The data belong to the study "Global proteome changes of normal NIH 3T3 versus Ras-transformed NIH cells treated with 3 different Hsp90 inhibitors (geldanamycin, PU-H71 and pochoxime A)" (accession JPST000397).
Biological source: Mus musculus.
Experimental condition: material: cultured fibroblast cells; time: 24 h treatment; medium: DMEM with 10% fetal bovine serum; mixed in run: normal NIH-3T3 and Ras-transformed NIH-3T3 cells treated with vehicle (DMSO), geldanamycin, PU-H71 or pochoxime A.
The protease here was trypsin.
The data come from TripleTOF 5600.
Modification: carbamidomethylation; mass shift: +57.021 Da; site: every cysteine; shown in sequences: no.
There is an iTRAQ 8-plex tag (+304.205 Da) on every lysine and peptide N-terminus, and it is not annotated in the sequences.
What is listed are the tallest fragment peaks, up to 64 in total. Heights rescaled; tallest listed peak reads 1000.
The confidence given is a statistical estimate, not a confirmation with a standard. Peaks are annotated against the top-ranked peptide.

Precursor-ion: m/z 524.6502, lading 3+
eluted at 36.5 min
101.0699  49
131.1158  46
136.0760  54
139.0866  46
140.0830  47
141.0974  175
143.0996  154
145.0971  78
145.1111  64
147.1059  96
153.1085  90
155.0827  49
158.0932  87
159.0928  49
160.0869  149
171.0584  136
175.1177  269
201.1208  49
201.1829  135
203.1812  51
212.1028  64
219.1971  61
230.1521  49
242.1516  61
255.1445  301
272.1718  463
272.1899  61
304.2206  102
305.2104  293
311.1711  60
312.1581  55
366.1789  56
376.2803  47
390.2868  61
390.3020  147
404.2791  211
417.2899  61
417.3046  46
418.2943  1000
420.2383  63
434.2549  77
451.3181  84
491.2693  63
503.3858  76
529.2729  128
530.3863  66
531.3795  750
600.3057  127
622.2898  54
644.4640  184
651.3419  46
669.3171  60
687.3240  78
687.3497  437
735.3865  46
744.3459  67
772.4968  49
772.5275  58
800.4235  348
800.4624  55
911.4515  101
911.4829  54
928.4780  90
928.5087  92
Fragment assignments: b1 418.29, b2 531.38, y2 272.17, y6 687.35, y7 800.42, y2-NH3 255.14, whole tag 305.21, y1 175.12, b3 644.46, a1 390.30, y4 529.27, y5 600.31, y8-NH3 911.45, y8 928.48, y1-NH3 158.09, a2 503.39, int IQ 242.15, b4 772.53, imm Q 101.07, int LS 201.12
First choice: IIIQLSAQEPR (prob. 99%)
Modifications: only the fixed ones
Error: -3.9 ppm
Intensity explained: 60%
Backbone bonds with an ion: 9 of 10
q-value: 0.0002
From protein: Alpha-mannosidase 2 (Man2a1, P27046)
Residues: 638-648
Measured neutral mass: 1570.929 Da